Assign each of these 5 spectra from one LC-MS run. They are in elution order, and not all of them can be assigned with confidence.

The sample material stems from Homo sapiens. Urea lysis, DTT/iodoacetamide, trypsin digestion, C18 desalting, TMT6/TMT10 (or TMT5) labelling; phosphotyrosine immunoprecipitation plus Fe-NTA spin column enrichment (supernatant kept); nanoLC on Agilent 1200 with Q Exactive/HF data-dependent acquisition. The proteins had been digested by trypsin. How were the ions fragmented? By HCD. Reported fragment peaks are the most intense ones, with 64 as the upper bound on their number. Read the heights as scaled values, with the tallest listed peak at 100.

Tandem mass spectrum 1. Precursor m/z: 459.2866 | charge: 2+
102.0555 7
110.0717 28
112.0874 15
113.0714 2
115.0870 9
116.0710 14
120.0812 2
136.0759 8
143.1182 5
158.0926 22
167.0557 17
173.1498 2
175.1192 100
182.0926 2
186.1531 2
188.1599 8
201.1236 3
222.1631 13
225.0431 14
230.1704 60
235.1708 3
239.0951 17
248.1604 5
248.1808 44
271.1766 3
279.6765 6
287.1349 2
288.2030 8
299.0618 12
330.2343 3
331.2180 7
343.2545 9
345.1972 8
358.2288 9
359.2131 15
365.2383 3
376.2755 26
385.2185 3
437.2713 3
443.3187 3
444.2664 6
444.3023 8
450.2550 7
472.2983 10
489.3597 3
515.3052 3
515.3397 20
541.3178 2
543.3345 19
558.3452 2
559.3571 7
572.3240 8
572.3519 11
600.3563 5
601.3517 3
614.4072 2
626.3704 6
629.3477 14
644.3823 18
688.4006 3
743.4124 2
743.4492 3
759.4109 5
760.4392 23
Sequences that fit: not identified

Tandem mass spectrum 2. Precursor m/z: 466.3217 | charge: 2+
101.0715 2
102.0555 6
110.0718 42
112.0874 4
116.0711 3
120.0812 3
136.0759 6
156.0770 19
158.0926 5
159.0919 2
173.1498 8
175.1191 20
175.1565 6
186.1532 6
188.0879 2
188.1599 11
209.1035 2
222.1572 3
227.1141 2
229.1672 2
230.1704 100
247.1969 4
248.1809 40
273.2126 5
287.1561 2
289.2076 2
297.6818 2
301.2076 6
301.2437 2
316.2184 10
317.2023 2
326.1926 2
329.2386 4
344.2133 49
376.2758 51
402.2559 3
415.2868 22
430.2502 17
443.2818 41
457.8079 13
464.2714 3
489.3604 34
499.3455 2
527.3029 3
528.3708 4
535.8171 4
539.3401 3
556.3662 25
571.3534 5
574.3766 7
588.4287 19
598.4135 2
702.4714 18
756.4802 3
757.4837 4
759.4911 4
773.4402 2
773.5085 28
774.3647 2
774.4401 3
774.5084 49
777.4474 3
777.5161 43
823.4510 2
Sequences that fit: unknown

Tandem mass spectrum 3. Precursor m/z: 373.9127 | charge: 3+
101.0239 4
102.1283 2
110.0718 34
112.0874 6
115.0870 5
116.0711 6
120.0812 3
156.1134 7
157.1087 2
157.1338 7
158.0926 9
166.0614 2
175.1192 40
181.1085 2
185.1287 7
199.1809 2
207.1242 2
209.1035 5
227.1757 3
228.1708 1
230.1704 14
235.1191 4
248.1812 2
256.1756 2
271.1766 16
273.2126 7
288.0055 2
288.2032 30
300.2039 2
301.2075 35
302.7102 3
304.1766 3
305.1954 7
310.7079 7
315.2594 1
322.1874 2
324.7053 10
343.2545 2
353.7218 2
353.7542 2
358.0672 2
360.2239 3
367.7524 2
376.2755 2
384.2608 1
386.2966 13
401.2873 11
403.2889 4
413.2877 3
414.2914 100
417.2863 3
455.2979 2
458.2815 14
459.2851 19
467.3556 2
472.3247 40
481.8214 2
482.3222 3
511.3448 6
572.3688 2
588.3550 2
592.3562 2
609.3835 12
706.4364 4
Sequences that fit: no confident match

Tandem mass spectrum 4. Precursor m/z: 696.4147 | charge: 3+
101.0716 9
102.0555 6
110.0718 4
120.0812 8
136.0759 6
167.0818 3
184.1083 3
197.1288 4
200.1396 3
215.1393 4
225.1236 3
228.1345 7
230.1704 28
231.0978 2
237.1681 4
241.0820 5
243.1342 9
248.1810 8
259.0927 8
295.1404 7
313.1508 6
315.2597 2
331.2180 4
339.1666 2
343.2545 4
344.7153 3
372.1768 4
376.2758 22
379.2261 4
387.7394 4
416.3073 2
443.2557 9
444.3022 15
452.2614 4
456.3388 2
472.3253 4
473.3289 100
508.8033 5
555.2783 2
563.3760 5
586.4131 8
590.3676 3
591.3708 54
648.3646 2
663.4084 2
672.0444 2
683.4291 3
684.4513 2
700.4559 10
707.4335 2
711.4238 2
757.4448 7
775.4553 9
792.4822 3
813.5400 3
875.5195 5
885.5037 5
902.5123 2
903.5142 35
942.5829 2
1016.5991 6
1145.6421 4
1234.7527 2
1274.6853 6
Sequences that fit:
* [+229.1629]-TLPAIRAGEYEALPK[+229.1629] | 40%
* other | 60%
Matched peaks:
* 102.0555 = imm E
* 136.0759 = imm Y
* 230.1704 = cleaved tag
* 237.1681 = y(2)++
* 331.2180 = b(1)
* 376.2758 = y(1)
* 416.3073 = a(2)
* 444.3022 = b(2)
* 473.3289 = y(2)
* 586.4131 = y(3)

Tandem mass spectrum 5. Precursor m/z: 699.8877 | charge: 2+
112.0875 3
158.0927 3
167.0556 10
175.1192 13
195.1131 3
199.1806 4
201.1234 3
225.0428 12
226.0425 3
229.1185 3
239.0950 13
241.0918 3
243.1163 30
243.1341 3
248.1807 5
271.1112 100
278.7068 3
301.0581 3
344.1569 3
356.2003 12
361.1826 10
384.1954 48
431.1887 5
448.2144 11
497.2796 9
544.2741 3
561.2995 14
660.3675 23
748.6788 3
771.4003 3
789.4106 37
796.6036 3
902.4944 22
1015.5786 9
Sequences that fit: none found